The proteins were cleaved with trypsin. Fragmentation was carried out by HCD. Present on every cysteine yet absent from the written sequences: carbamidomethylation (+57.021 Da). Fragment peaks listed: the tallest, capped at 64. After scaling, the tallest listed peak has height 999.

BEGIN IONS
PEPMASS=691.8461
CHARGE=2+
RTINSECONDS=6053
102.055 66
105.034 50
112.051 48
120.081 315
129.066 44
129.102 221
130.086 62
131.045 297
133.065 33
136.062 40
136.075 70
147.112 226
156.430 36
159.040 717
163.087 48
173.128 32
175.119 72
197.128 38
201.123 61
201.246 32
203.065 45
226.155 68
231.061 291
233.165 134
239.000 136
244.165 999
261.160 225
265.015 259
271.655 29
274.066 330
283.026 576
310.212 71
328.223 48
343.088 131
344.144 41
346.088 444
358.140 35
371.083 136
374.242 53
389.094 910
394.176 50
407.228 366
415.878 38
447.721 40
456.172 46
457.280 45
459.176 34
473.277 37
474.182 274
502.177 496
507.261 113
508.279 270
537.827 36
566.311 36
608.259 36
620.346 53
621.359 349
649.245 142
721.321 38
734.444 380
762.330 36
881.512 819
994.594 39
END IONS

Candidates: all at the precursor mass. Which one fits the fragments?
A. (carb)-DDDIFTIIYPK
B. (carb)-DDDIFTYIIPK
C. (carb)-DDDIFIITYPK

C - (carb)-DDDIFIITYPK. Counting the matched b and y ions gives 11 for A, 10 for B and 14 for C.

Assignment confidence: 99%
Fragment assignments: 244.165 = y2; 389.094 = b3; 881.512 = y7; 159.040 = b1; 502.177 = b4; 734.444 = y6; 407.228 = y3; 621.359 = y5; 274.066 = b2; 120.081 = Imm-F; 131.045 = a1; 231.061 = int(DD); 474.182 = a4; 508.279 = y4; 147.112 = y1; 261.160 = int(IF); 129.102 = y1-H2O; 649.245 = b5; 371.083 = b3-H2O; 233.165 = int(IF-CO); 310.212 = int(IIT-H2O); 136.075 = Imm-Y; 226.155 = y2-H2O; 130.086 = y1-NH3; 374.242 = int(IFI); 328.223 = int(IIT); 203.065 = int(DD-CO); 344.144 = int(DDI); 994.594 = y8; 762.330 = b6